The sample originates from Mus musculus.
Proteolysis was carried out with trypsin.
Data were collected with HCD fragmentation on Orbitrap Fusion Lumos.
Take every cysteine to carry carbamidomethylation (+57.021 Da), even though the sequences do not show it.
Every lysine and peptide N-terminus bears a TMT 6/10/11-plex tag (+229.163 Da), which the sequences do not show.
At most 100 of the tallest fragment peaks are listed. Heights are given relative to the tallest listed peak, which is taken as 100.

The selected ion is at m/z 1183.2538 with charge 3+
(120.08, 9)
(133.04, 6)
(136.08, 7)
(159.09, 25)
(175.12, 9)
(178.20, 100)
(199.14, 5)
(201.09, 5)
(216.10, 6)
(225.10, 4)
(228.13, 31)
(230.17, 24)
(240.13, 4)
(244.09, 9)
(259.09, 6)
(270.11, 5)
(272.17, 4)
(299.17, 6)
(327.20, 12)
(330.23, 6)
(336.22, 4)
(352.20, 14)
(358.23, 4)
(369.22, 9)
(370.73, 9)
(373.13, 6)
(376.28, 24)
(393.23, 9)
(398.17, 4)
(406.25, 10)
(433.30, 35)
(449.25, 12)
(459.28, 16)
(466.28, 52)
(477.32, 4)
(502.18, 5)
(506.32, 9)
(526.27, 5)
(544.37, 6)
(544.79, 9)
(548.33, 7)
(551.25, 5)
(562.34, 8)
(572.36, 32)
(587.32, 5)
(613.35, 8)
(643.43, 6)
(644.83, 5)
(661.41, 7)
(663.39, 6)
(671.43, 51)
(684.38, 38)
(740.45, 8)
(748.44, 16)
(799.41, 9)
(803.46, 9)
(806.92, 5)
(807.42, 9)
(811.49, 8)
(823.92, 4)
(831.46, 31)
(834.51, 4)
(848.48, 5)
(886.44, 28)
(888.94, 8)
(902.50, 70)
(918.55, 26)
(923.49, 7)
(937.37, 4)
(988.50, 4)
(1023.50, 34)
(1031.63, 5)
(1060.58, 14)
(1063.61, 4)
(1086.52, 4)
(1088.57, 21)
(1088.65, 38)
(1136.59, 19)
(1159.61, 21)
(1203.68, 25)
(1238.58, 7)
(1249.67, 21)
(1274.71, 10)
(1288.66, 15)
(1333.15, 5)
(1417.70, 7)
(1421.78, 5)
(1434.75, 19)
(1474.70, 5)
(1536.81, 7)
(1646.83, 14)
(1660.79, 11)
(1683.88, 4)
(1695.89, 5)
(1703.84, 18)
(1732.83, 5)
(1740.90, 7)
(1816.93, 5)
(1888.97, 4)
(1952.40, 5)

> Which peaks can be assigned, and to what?
175.12 y1+ +R; 272.17 y2+ +P; 369.22 y3+ +P; 466.28 y4+ +P; 613.35 y5+ +F; 684.38 y6+ +A; 799.41 y7+ +D; 886.44 y8+ +S; 1023.50 y9+ +H; 1136.59 y10+ +L; 1249.67 y11+ +L; 1434.75 y13+ +GQ; 1646.83 y15+ +PD; 823.92 y15++; 1703.84 y16+ +G; 1816.93 y17+ +L; 358.23 b2+ +GA; 459.28 b3+ +T; 572.36 b4+ +L; 671.43 b5+ +V; 831.46 b6+ +C; 902.50 b7+ +A; 1088.57 b8+ +W; 1159.61 b9+ +A; 1288.66 b10+ +E; 1417.70 b11+ +E; 1660.79 b14+ +GAD; 352.20 y3-NH3+; 449.25 y4-NH3+; 330.23 a2+; 544.37 a4+; 643.43 a5+; 1060.58 a8+; 201.09 int(AE); 225.10 int(HS); 244.09 int(GAD); 259.09 int(EE); 270.11 int(GPD); 299.17 int(GQL); 373.13 int(EGAD); 398.17 int(PDGQ); 120.08 immonium F; 133.04 immonium C(cam); 159.09 immonium W; 230.17 whole tag

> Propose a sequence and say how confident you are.
GATLVCAWAEEGADALGPDGQLLHSDAFPPPR
Match confidence: almost certain, 99%

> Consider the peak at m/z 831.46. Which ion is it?
That's b6+ at m/z 831.46, in other words the first 6 residues (GATLVC), charge 1+.

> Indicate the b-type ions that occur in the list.
b2, b3, b4, b5, b6, b7, b8, b9, b10, b11 and b14.